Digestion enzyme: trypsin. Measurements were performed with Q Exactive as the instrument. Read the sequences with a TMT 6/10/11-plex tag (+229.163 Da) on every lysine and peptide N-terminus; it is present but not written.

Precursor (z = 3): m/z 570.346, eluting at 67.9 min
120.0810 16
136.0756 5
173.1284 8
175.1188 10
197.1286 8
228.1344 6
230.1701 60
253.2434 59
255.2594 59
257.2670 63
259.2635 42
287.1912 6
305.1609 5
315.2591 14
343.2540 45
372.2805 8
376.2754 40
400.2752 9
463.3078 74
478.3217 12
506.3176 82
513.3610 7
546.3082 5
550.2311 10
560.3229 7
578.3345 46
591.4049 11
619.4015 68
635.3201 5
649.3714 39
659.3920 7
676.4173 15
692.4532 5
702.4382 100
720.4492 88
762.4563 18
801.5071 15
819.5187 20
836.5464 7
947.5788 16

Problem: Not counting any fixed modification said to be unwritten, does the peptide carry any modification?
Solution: The answer is no.

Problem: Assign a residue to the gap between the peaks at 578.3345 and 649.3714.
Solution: A residue mass of 71.0371, that of alanine (A), matches the observed gap of 71.0369.

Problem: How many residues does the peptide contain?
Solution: It contains 11 residues.

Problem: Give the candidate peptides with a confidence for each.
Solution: LYITVQLADSK
How sure: confident, 99%

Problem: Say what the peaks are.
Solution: 136.0756 = imm. Y; 228.1344 = VQ internal; 230.1701 = whole tag; 315.2591 = a1; 343.2540 = b1; 376.2754 = y1; 463.3078 = y2; 478.3217 = a2; 506.3176 = b2; 560.3229 = y3-H2O; 578.3345 = y3; 591.4049 = a3; 619.4015 = b3; 649.3714 = y4; 692.4532 = a4; 702.4382 = b4-H2O; 720.4492 = b4; 762.4563 = y5; 801.5071 = b5-H2O; 819.5187 = b5; 947.5788 = b6

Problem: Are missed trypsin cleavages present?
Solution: No, none.

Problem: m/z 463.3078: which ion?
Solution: You are looking at y2 at m/z 463.3078, which corresponds to the last 2 residues (SK), charge 1+.

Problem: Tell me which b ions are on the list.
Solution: b1, b2, b3, b4, b5 and b6.

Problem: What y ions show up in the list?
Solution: y1, y2, y3, y4 and y5.